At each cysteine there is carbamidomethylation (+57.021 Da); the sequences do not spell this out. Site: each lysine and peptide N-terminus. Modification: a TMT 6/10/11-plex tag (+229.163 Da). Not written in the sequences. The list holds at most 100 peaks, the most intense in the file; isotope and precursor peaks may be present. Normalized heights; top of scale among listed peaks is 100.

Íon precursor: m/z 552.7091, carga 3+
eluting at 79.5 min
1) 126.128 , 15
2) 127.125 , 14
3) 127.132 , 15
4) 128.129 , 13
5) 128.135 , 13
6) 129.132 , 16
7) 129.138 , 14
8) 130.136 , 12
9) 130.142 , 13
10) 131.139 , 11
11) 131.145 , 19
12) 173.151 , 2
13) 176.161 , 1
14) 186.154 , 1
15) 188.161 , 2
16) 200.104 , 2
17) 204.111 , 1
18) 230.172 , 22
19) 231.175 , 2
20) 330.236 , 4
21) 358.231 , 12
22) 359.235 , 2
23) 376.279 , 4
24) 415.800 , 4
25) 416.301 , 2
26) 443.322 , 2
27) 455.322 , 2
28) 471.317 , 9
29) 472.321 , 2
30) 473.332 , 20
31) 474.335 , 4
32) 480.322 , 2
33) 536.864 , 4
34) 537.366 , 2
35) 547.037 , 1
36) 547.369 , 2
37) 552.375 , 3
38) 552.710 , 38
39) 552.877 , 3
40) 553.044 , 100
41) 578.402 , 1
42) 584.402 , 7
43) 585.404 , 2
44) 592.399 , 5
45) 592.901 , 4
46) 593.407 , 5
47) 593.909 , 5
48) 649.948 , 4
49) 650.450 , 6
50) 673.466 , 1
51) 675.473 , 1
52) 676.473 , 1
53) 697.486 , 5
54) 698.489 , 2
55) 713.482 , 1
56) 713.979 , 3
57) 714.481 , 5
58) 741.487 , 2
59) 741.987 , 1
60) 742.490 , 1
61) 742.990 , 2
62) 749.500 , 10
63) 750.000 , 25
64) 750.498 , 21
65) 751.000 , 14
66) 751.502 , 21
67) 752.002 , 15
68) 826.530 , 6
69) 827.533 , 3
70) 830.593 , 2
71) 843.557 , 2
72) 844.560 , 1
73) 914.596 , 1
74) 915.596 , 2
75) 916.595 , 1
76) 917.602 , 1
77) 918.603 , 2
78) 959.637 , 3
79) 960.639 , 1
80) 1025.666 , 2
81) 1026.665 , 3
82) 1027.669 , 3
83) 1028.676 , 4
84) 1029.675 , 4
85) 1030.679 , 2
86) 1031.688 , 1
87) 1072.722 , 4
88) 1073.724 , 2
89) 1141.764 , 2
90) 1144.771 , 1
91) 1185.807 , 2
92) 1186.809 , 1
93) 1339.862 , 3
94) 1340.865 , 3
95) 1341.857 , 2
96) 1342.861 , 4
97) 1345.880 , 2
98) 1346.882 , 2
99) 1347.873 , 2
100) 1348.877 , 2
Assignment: QIILEKPK [0.99]
Mods: only the fixed ones | Chemical formula: C69[13C]12H141N14[15N]3O18 | Calculated monoisotopic mass: 1655.0954 Da | Precursor error: +6.1 ppm | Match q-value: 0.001 | Species: Desulfitobacterium hafniense | Precursor neutral mass: 1655.105 Da | Residues whose order the peaks leave open: none
Assigned peaks:
ion	m/z
y1+	376.279
y2+	473.332
y3+	830.593
y3++	415.800
y4+	959.637
y4++	480.322
y5+	1072.722
y5++	536.864
y6+	1185.807
y6++	593.407
y7++	649.948
b1+	358.231
b2+	471.317
b3+	584.402
b4+	697.486
b5+	826.530
b6++	592.399
y2-H2O+	455.322
a1+	330.236
a2+	443.322
prec-NH3+++	547.037
prec+++	552.710
ILEK internal	713.482
cleaved tag	230.172
tag reporter	126.128
tag reporter	127.125
tag reporter	127.132
tag reporter	128.129
tag reporter	128.135
tag reporter	129.132
tag reporter	129.138
tag reporter	130.136
tag reporter	130.142
tag reporter	131.139
tag reporter	131.145
cleaved tag isotope	231.175
b1+ isotope	359.235
y3++ isotope	416.301
b2+ isotope	472.321
y2+ isotope	474.335
y5++ isotope	537.366
prec-NH3+++ isotope	547.369
b3+ isotope	585.404
b6++ isotope	592.901
y6++ isotope	593.909
y7++ isotope	650.450
b4+ isotope	698.489
b5+ isotope	827.533
y4+ isotope	960.639
y5+ isotope	1073.724
y6+ isotope	1186.809

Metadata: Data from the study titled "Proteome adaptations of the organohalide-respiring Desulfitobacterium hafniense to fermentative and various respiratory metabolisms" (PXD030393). Source organism: Desulfitobacterium hafniense DCB-2. Sample details: strain: DCB-2; material: cells; extract: OFF-Gel peptide fraction; fraction: 11. The proteins underwent trypsin digestion. Mass spectrometer Orbitrap Fusion Lumos, fragmentation HCD.